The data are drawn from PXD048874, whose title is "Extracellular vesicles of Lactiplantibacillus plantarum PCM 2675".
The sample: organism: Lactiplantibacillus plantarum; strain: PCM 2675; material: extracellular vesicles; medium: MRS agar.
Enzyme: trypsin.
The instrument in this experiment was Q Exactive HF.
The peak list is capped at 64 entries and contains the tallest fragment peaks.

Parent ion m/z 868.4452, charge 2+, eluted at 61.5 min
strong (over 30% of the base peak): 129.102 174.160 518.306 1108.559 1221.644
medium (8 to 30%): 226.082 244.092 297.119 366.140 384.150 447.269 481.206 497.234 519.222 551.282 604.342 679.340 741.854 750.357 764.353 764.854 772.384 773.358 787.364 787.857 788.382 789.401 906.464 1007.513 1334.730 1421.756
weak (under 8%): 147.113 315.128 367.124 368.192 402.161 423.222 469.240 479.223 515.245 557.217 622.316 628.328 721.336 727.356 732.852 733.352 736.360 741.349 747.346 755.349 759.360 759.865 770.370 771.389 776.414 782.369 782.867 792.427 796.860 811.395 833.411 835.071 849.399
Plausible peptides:
* ENASLLTTNIGAGAFEK (prob. 99%)
Modifications: none | Elemental formula: C75H122N20O27 | Monoisotopic mass: 1734.8788 Da | Intensity explained: 42% | Cleavages seen: 13 of 16 | Precursor neutral mass: 1734.876 Da
Fragment ions:
1108.559 y11
129.102 y1-H2O
1221.644 y12
1007.513 y10
679.340 y7
497.234 b5-H2O
1421.756 y14
1334.730 y13
551.282 y5
384.150 b4-H2O
244.092 b2
906.464 y9
226.082 b2-H2O
297.119 b3-H2O
792.427 y8
315.128 b3
423.222 y3
515.245 b5
402.161 b4
622.316 y6
147.113 y1
628.328 b6